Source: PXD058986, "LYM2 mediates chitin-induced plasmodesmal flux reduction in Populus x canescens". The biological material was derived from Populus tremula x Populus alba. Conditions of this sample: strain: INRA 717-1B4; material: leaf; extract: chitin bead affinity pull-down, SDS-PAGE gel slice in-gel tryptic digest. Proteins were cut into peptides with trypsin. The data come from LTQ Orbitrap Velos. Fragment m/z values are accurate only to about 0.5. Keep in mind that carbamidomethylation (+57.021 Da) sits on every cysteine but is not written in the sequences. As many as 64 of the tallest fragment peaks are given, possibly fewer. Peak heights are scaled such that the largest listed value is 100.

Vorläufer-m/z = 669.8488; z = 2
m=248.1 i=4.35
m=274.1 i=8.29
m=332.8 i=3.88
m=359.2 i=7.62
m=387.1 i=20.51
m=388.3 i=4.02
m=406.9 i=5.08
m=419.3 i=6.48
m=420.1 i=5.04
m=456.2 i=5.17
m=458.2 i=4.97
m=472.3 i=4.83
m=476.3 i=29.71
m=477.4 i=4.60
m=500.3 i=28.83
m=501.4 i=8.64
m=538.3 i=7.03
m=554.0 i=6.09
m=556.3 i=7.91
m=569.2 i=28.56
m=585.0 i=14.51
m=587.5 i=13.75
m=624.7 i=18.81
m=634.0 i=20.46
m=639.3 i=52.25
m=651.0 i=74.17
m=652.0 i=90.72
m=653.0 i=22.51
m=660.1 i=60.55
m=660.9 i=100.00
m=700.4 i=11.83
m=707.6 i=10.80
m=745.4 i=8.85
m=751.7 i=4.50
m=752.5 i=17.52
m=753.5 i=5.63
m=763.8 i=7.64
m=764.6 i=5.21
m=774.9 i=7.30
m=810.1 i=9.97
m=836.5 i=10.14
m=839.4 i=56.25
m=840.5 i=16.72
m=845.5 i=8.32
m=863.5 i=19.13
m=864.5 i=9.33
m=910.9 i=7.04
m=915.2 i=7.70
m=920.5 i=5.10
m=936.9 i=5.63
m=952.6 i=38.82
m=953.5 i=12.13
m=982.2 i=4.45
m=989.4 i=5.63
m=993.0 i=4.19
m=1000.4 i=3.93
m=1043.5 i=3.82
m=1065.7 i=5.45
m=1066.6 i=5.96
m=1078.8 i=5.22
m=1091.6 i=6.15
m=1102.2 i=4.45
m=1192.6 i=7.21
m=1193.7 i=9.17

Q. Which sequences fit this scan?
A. SDAILSLYGGNTK (confident)

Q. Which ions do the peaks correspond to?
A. {"248.1": "y2", "419.3": "y4", "476.3": "y5", "639.3": "y6", "752.5": "y7", "839.4": "y8", "952.6": "y9", "1065.7": "y10", "274.1": "b3", "387.1": "b4", "500.3": "b5", "587.5": "b6", "700.4": "b7", "863.5": "b8", "920.5": "b9", "1091.6": "b11", "1192.6": "b12", "458.2": "y5-H2O", "845.5": "b8-H2O", "359.2": "a4", "472.3": "a5", "569.2": "b6-H2O or y11++", "660.9": "p-H2O++", "388.3": "b4 M+1", "477.4": "y5 M+1", "501.4": "b5 M+1", "753.5": "y7 M+1", "840.5": "y8 M+1", "864.5": "b8 M+1", "953.5": "y9 M+1"}

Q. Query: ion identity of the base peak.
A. That's p-H2O++ at m/z 660.9, in other words the whole peptide after loss of water.

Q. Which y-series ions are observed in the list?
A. y2, y4, y5, y6, y7, y8, y9 and y10.

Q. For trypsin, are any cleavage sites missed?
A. Zero missed sites.